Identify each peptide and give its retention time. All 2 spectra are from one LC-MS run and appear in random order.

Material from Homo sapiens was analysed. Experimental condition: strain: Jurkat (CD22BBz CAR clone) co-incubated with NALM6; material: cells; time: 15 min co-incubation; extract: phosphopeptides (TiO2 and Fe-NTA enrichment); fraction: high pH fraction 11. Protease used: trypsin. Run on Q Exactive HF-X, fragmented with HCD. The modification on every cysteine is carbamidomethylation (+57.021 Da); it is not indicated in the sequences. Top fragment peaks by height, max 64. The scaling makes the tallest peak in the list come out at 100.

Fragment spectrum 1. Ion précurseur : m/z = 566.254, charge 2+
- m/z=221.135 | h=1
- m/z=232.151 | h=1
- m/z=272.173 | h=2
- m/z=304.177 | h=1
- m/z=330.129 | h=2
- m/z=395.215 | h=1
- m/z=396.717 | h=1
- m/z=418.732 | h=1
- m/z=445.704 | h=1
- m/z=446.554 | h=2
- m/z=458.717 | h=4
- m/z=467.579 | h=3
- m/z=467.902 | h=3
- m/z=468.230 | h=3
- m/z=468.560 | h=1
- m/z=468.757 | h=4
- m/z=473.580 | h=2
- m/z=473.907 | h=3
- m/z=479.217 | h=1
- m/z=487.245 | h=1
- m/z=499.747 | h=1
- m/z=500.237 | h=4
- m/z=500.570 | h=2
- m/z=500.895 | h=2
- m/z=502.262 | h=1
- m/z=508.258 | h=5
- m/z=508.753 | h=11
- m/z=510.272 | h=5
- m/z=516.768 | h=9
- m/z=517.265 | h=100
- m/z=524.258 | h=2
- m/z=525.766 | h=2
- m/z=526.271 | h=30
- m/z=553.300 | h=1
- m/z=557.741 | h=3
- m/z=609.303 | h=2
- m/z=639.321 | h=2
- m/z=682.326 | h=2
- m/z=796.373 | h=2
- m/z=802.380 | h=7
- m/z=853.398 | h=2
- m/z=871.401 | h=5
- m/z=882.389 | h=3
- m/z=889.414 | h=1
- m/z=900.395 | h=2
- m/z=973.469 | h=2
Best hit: R[+6.0201]S[+79.9663]YESANGR[+6.0201]
Match probability: 0.99
Peak identities: 510.272 y5 | 639.321 y6 | 802.380 y7 | 330.129 b2 | 221.135 y2-NH3 | 871.401 y8-H3PO4 | 232.151 b2-H3PO4 | 395.215 b3-H3PO4 | 524.258 b4-H3PO4 | 682.326 b6-H3PO4 | 796.373 b7-H3PO4 | 853.398 b8-H3PO4 | 517.265 precursor-H3PO4 2+ | 557.741 precursor-NH3 2+
tR = 14.2 min

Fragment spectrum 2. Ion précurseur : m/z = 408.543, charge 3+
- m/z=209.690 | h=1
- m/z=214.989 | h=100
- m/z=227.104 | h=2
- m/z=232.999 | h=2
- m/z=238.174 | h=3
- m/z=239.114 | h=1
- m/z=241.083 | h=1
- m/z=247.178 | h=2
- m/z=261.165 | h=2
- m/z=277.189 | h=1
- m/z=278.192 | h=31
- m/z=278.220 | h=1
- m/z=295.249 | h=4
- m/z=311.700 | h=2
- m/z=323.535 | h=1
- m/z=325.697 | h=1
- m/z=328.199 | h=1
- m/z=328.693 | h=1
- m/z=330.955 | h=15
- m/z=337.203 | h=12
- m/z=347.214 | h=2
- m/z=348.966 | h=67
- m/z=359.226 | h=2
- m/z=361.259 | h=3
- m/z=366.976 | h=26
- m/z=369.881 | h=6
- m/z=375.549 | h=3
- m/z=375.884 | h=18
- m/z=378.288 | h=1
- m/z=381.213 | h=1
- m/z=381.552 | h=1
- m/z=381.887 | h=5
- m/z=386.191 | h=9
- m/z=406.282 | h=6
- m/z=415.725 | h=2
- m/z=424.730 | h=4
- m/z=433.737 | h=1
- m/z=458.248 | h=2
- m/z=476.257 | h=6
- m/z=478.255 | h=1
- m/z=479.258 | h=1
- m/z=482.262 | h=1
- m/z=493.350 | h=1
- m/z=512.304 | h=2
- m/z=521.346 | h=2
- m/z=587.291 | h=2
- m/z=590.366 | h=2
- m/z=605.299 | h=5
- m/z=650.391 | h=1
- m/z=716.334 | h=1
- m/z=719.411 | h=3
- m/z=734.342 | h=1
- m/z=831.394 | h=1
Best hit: R[+6.0201]K[+4.0251]PEEES[+79.9663]PR[+6.0201]
Match probability: 0.99
Peak identities: 278.192 y2 | 295.249 b2 | 521.346 b4 | 650.391 b5 | 325.697 b5 2+ | 261.165 y2-NH3 | 347.214 y3-H3PO4 | 476.257 y4-H3PO4 | 605.299 y5-H3PO4 | 734.342 y6-H3PO4 | 831.394 y7-H3PO4 | 482.262 y8-H3PO4 2+ | 278.220 b2-NH3 | 381.213 b6-H2O 2+ | 424.730 b7-H3PO4 2+ | 493.350 a4 | 375.884 precursor-H3PO4 3+ | 359.226 internal K[+4.0251]PE
tR = 16.7 min